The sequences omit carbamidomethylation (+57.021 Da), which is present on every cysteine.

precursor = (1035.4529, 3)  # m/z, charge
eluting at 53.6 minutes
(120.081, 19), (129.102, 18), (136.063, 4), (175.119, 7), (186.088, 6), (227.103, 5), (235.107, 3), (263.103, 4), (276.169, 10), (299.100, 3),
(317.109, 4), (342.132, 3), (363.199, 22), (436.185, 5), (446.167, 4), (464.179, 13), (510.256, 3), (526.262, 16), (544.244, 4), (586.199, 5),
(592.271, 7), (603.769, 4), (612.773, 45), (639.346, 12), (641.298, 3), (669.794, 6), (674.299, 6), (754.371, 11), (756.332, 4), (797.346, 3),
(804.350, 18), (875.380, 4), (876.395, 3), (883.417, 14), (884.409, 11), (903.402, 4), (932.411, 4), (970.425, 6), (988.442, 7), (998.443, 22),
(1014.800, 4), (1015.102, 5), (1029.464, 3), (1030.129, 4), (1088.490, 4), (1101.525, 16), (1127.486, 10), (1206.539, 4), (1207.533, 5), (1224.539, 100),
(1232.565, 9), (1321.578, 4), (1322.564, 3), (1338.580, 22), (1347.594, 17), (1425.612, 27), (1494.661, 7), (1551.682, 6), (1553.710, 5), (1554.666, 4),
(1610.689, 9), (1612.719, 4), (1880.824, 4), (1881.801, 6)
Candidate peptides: {"GGSDFKPDPSLMDFGQSNPEDEDLYSTR": "99%"}
Elemental formula: C132H194N34O51S; Backbone bonds with an ion: 22 of 27; Observed mass: 3103.337 Da; Order taken from the database: G1-D4, P7-D8, P9-S10
Peak assignments: immonium F (120.081), y1+ (175.119), internal-GQ (186.088), internal-PE (227.103), internal-DF-CO (235.107), internal-DF (263.103), y2+ (276.169), b4-H2O+ (299.100), b4+ (317.109), internal-PED (342.132), y3+ (363.199), a5+ (436.185), b5-H2O+ (446.167), b5+ (464.179), internal-PDPSL (510.256), y4+ (526.262), internal-PSLMD (544.244), internal-PEDED (586.199), b6+ (592.271), y10-H2O++ (603.769), y10++ (612.773), y5+ (639.346), internal-PDPSLM (641.298), y11++ (669.794), b13++ (674.299), y6+ (754.371), y14-NH3++ (797.346), b8+ (804.350), b17-NH3++ (875.380), y7+ (883.417), b10-H2O+ (970.425), b10+ (988.442), y8+ (998.443), b11+ (1101.525), y9+ (1127.486), y10-H2O+ (1206.539), y10-H2O+ isotope (1207.533), y10+ (1224.539), b12+ (1232.565), y11+ (1338.580), b13+ (1347.594), y12+ (1425.612), b14+ (1494.661), b15+ (1551.682), y14+ (1610.689), b18+ (1880.824)

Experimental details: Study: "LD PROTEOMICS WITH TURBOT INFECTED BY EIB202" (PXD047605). Source species: Scophthalmus maximus. Conditions of this sample: material: liver lipid droplets; time: 48 hours post-injection; treatment: PBS injection (control). Enzyme used for proteolysis: trypsin. Precursors were fragmented using HCD; instrument: Q Exactive HF.